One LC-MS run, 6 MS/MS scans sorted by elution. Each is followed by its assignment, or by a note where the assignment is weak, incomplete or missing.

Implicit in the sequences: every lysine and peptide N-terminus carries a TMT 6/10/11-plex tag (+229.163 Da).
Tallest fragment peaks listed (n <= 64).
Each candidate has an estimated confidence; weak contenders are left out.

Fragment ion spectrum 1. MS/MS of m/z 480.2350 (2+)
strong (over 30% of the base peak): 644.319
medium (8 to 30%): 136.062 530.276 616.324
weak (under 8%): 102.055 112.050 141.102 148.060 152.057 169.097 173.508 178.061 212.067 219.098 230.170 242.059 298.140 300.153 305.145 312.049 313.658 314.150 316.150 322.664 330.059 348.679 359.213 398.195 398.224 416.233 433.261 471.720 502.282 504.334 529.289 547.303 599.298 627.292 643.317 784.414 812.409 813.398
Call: EGNNPAE (confidence 99%)
Modifications: only the fixed ones | Protein's organism: Homo sapiens | Stretches of unproven order: none
Fragment annotation:
E immonium	102.055
int(PA-CO)	141.102
y_1	148.060
int(PA)	169.097
y_2	219.098
intact tag	230.170
y_3-H2O	298.140
y_3	316.150
b_1	359.213
b_2-H2O	398.224
b_2	416.233
parent-NH3(2+)	471.720
a_3	502.282
b_3	530.276
a_4	616.324
b_4-NH3	627.292
b_4	644.319
a_6	784.414
b_6	812.409

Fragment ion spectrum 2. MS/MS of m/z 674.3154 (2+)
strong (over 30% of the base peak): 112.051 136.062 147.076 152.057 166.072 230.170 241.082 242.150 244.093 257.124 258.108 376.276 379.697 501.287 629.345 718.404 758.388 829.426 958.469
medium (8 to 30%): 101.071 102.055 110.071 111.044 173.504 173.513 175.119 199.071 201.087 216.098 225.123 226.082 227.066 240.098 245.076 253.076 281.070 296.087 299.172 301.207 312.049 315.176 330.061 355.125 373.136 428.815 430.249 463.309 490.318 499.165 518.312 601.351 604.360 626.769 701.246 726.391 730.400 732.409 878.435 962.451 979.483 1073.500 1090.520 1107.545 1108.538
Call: AEAQEAEDQQ (confidence 99%)
Modifications: only the fixed ones | Protein's organism: Homo sapiens | Stretches of unproven order: none
Fragment annotation:
Q immonium	101.071
E immonium	102.055
y_1	147.076
intact tag	230.170
y_2-H2O	257.124
y_2-NH3	258.108
b_1	301.207
y_3-NH3	373.136
b_2	430.249
b_3	501.287
a_4	601.351
b_4	629.345
b_5	758.388
b_6	829.426
b_7	958.469
b_8	1073.500

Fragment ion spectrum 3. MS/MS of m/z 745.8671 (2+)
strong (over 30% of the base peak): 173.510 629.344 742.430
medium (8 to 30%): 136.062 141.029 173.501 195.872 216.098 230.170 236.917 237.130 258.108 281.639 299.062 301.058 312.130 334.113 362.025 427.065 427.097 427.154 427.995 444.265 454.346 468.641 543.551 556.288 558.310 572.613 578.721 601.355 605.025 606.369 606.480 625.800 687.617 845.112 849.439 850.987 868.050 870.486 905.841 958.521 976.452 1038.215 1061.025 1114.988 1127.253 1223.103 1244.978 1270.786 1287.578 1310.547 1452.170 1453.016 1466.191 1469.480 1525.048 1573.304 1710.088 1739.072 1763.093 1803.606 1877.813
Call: VDNALQSGNSQE (confidence 70%)
Fragment annotation:
intact tag	230.170
y_2-H2O	258.108
b_2	444.265
b_3	558.310
b_4	629.344
b_5	742.430
b_6	870.486

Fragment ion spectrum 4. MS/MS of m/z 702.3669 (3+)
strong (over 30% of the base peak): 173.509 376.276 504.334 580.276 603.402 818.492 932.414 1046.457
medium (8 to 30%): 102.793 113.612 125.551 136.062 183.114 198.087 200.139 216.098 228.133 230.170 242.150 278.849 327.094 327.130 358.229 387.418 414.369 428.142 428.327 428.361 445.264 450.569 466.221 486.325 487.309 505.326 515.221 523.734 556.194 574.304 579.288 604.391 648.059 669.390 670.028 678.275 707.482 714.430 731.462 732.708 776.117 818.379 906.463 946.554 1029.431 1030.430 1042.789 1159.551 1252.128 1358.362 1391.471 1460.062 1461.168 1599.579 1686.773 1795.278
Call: QSEEN[Deamidated]NNLQSQVQK (confidence 95%)
Modifications: deamidation on N5 | Protein's organism: Homo sapiens | Stretches of unproven order: E4-N5
Fragment annotation:
int(QS-H2O)	198.087
int(NL-CO)	200.139
int(QS)	216.098
int(NL)	228.133
intact tag	230.170
int(LQ)	242.150
b_1	358.229
y_1	376.276
b_2	445.264
y_2-H2O	486.325
y_2-NH3	487.309
y_2	504.334
b_3	574.304
y_3	603.402
y_4-NH3	714.430
y_4	731.462
b_5	818.379
y_5	818.492
b_6	932.414
y_6	946.554
b_7-NH3	1029.431
b_7-NH3 M+1	1030.430
b_7	1046.457
b_8	1159.551

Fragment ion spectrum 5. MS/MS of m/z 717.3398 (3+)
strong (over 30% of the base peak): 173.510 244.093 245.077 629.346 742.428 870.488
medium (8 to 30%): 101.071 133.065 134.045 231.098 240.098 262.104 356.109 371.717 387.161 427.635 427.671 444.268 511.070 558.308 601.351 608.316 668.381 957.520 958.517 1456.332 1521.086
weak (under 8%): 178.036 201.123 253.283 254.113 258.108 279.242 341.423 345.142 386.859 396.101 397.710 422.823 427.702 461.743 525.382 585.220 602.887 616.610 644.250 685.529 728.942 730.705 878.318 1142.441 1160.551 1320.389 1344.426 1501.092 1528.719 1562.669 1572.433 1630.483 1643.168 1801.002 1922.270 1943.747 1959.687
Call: VDNALQSGNSQESVTEQD (confidence 90%)
Modifications: only the fixed ones | Stretches of unproven order: V1-D2, G8-E16
Fragment annotation:
Q immonium	101.071
y_1	134.045
int(VT)	201.123
int(TE)	231.098
int(QE-H2O)	240.098
y_2-H2O	244.093
y_2-NH3	245.077
int(QE)	258.108
y_2	262.104
int(SQE)	345.142
int(QSGN)	387.161
b_2	444.268
b_3	558.308
a_4	601.351
b_4	629.346
b_5	742.428
b_6	870.488
b_7	957.520
b_7 M+1	958.517

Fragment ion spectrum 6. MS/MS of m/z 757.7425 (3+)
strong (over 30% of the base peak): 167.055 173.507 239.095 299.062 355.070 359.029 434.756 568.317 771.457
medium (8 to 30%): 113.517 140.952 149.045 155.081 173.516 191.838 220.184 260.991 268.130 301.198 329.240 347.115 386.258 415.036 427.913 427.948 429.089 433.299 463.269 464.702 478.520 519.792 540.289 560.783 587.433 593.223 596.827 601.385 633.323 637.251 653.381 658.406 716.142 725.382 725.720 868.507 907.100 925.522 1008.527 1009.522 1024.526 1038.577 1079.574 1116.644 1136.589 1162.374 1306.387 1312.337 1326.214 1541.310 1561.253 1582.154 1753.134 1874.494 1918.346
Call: VGPP[Oxidation]GPSGNAGPP[Oxidation]GPP[Oxidation]GPAGK (confidence 70%)
Fragment annotation:
int(GPP[Oxidation])	268.130
y_4(2+)	301.198
b_1	329.240
b_2	386.258
y_2	433.299
y_7(2+)	434.756
y_8(2+)	463.269
y_9(2+)	519.792
y_10(2+)	568.317
y_11(2+)	596.827
y_4	601.385
b_5	653.381
y_5	658.406
y_6	771.457
y_7	868.507
y_8	925.522
b_9	1008.527
b_9 M+1	1009.522
y_9	1038.577
b_10	1079.574
b_11	1136.589

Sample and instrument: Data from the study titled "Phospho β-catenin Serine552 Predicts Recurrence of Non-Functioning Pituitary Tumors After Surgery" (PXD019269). The sample originates from Homo sapiens. The sample: material: pituitary tumour tissue; clinical group: non-functioning pituitary tumour; extract: TiO2 phosphopeptide enrichment; tmt channels: non-invasive/non-recurrent (126), invasive (127, 129), recurrent (130); fraction: bRPLC fraction 9. The proteins were cleaved with trypsin. Instrument: LTQ Orbitrap; fragmentation: HCD.